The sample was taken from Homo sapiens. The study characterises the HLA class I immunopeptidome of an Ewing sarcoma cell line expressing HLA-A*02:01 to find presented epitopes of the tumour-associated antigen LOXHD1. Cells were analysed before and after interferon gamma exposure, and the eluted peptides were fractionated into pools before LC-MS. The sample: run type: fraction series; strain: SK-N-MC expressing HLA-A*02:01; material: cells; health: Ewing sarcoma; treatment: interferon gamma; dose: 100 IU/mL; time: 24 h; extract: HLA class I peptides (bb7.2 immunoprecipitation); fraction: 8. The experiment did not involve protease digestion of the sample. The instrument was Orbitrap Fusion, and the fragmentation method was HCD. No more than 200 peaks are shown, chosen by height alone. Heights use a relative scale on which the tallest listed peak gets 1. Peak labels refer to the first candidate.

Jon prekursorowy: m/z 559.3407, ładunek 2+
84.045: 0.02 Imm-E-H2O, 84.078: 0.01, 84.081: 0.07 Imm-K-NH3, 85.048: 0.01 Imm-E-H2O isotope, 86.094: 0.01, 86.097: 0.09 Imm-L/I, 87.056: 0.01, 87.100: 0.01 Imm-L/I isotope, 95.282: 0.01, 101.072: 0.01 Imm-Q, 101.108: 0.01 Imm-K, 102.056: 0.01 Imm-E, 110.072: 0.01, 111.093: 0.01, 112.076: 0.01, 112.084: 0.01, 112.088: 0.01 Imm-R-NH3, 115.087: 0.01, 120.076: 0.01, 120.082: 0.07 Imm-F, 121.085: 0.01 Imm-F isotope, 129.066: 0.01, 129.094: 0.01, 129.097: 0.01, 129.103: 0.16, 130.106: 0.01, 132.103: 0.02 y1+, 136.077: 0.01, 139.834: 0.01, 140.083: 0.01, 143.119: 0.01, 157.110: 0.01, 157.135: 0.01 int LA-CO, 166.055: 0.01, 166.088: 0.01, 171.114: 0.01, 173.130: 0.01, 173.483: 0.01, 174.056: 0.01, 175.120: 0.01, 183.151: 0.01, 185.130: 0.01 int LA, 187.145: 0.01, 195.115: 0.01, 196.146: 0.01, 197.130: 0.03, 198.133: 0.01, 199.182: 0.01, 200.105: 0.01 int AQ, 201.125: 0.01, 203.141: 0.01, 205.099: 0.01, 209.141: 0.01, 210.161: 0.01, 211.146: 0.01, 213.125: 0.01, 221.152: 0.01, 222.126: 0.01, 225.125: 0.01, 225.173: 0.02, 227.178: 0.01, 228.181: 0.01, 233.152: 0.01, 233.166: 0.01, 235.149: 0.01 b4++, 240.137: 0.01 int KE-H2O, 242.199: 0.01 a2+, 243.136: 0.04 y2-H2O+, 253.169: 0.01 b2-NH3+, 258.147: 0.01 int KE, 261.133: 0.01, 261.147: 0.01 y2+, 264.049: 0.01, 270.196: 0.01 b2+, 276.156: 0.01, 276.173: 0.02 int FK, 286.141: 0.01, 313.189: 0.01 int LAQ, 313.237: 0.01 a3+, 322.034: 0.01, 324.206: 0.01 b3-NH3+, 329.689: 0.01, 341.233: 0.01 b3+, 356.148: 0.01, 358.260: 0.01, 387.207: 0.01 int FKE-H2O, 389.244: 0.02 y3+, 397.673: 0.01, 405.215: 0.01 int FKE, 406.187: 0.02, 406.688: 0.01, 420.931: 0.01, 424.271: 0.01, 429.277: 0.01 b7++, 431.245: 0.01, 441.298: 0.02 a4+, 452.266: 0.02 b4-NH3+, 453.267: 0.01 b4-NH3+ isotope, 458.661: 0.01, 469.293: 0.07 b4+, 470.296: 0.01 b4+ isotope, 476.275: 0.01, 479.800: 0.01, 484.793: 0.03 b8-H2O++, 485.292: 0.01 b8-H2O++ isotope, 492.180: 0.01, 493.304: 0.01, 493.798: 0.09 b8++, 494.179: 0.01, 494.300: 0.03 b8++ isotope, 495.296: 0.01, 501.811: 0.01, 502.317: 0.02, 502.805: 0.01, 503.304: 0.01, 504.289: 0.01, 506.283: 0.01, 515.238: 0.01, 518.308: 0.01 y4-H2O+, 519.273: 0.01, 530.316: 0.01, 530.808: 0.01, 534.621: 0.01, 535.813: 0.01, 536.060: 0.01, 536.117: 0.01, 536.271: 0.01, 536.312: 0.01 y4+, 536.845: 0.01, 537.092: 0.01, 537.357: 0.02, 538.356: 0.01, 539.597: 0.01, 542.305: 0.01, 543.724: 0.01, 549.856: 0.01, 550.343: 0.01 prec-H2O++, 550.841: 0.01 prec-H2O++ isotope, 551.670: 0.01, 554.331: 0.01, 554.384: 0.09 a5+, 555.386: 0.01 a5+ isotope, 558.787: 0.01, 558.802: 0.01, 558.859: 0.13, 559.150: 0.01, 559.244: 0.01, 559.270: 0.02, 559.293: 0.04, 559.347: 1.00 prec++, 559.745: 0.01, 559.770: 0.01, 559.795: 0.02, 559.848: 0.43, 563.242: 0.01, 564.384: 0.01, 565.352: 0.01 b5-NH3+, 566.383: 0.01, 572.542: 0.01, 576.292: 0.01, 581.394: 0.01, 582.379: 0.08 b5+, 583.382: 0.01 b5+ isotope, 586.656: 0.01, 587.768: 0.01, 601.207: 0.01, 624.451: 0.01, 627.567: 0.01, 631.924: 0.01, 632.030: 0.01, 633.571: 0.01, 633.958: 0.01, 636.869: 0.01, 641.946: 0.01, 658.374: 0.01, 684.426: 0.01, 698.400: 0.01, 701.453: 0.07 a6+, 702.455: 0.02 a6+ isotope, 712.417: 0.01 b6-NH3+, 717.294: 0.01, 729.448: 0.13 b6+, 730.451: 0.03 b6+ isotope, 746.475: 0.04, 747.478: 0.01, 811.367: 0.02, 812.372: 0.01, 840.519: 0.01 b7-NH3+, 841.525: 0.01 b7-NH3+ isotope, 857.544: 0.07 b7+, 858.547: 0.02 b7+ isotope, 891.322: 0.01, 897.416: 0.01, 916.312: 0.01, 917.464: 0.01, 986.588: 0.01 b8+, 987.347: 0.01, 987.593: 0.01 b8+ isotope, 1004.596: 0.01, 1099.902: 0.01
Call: RLAQIFKEI - 99%
Theoretical neutral mass: 1116.6655 Da
Taxon: Homo sapiens